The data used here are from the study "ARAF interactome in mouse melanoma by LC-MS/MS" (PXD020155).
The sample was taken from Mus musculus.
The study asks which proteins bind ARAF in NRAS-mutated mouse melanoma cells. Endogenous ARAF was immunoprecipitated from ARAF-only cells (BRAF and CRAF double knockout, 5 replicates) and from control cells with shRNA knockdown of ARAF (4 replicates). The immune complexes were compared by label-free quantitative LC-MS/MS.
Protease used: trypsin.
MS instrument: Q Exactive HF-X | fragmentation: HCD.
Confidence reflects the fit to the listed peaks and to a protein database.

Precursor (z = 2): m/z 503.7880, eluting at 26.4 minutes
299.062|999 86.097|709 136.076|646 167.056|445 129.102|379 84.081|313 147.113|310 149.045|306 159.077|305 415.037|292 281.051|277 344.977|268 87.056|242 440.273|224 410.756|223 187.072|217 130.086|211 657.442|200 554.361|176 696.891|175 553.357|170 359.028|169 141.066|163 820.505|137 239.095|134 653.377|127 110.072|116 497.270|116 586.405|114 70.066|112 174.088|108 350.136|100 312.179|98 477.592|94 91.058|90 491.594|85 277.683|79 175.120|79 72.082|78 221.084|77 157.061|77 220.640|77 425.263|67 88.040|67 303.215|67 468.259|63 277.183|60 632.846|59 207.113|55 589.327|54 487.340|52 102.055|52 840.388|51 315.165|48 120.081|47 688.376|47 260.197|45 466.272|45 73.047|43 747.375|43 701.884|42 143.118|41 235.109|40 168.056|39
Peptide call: GEYAVRAIK (prob. 99%)
Chemical formula: C45H75N13O13 | Monoisotopic mass: 1005.5607 Da | Explained intensity: 40% | Cleavages seen: 6 of 8 | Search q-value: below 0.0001 | Source protein: ATP-dependent RNA helicase DDX1 (Ddx1, Q91VR5) | Observed mass: 1005.561 Da | Order not shown by the fragments: G1-E2, R6-A7
Interpreted peaks: 72.082 imm. V, 84.081 imm. K-NH3, 86.097 imm. L/I, 102.055 imm. E, 129.102 y1-H2O, 130.086 y1-NH3, 136.076 imm. Y, 147.113 y1, 159.077 a2, 187.072 b2, 260.197 y2, 350.136 b3, 410.756 y7^2, 466.272 y8-H2O^2, 487.340 y4, 586.405 y5, 657.442 y6, 747.375 b7, 820.505 y7